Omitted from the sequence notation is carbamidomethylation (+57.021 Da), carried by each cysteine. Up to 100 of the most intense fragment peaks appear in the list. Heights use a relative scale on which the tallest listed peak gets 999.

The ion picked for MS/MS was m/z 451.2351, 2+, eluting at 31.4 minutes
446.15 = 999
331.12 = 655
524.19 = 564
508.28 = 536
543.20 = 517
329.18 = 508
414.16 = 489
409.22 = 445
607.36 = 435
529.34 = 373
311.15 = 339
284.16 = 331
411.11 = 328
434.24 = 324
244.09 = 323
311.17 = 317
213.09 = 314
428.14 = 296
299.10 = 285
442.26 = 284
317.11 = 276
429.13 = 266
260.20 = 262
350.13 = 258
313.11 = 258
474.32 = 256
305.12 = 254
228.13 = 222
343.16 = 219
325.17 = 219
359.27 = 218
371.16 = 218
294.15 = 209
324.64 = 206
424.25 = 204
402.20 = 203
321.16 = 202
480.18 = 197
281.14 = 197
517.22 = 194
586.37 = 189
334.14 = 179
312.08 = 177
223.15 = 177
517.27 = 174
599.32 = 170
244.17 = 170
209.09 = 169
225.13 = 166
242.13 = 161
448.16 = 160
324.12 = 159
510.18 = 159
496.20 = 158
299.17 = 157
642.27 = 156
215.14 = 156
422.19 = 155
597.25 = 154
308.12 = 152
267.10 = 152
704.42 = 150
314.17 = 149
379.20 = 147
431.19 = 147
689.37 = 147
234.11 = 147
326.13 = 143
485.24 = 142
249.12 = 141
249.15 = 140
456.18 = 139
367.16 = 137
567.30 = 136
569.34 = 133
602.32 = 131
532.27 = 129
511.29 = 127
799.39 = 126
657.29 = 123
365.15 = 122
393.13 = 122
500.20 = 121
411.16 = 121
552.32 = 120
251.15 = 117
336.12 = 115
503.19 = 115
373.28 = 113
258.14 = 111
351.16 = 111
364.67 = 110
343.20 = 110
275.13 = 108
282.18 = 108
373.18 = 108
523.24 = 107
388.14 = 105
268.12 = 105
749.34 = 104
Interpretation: unknown

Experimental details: The sample derives from Arabidopsis thaliana. The sample: extract: IgG bead affinity purification, in-gel tryptic digest. The digesting enzyme was trypsin. Data acquired on maXis.